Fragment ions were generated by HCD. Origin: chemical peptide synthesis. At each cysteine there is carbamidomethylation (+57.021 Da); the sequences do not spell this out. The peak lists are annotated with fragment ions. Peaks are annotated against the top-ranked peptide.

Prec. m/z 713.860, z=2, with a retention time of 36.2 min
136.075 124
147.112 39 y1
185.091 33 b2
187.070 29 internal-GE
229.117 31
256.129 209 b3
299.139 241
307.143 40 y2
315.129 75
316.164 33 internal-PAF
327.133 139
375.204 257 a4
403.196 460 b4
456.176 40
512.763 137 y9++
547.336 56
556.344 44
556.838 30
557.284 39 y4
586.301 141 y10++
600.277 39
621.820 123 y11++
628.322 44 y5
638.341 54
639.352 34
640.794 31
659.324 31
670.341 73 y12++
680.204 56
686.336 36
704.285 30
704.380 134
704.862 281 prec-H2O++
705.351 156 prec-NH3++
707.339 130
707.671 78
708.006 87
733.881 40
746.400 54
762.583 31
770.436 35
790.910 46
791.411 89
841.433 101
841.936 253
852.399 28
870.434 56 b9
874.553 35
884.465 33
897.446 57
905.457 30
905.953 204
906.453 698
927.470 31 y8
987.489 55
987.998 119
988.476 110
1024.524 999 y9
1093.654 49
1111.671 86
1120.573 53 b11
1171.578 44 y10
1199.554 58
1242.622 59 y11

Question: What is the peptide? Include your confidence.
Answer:
* SPAFPGELAHLCK - 99%